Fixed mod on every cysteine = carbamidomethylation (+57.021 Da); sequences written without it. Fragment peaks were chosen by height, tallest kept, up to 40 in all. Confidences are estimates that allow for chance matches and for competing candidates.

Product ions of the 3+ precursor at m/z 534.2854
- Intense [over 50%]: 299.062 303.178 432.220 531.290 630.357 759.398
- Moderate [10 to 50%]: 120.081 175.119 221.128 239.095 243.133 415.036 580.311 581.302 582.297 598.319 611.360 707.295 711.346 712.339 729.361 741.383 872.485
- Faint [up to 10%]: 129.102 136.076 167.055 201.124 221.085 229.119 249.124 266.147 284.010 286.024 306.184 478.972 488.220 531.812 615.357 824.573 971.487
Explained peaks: y1 (175.12) | y2 (303.18) | y3 (432.22) | y4 (531.29) | y4++ (266.15) | y5 (630.36) | y6 (759.40) | y7 (872.49) | b5 (598.32) | b6 (729.36) | b8 (971.49) | y6-H2O (741.38) | b5-H2O (580.31) | b6-H2O (711.35) | b6-NH3 (712.34) | internal-EV-CO (201.12) | internal-EV (229.12) | internal-LE (243.13) | internal-LNEM (488.22)
Proposed peptides:
- QILNEMLEVVEQR [99%]
Modified residues: none
Formula: C68H117N19O23S
Theoretical neutral mass: 1599.8290 Da
Precursor error: +3.3 ppm
Intensity explained: 64%
Cleavages seen: 8 of 12
Source protein: [F-actin]-monooxygenase MICAL3 (MICAL3, Q7RTP6)
Position in protein: 1955-1967
Residues whose order the peaks leave open: Q1-E5

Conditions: This sample is of Homo sapiens origin. The sample was digested using trypsin. Peptides were fragmented with HCD.